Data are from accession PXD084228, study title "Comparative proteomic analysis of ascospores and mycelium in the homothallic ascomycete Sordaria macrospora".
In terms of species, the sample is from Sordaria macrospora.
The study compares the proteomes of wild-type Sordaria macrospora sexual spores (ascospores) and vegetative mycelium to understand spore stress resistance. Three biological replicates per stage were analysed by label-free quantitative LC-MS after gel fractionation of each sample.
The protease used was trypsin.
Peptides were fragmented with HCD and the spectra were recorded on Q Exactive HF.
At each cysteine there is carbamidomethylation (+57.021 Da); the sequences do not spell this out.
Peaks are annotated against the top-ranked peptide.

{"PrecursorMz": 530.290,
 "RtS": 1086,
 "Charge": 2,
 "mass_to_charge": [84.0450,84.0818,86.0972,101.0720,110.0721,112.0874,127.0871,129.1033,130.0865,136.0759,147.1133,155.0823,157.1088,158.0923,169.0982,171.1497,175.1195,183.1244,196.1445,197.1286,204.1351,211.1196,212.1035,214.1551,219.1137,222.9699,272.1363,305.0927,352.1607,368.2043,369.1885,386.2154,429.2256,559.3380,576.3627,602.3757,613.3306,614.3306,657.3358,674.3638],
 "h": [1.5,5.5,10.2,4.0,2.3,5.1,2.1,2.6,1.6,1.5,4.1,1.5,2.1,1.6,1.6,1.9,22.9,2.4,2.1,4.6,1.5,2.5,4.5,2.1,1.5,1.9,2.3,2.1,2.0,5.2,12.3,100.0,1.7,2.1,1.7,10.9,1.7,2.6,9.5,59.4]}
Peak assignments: {"175.1195": "y1 +R", "386.2154": "y3 +PN", "614.3306": "y5 +ID", "559.3380": "b5", "674.3638": "b6 +D", "157.1088": "y1-H2O", "158.0923": "y1-NH3", "272.1363": "y2-NH3", "368.2043": "y3-H2O", "369.1885": "y3-NH3", "211.1196": "b2-NH3", "429.2256": "b4-NH3", "657.3358": "b6-NH3", "212.1035": "PN internal", "219.1137": "AF internal", "86.0972": "imm. L/I", "112.0874": "imm. R-NH3"}
Possible peptides:
1. RAFAIDPNR | 0.99
PTMs: none
Molecular formula: C46H74N16O13
Calculated mass: 1058.5621 Da
Backbone bonds with an ion: 4 of 8
Source protein: NADH-ubiquinone oxidoreductase 21.3 kDa subunit (SMACR_05547, A0A8S8ZTQ0)
Residues: 37-45
Precursor neutral mass: 1058.565 Da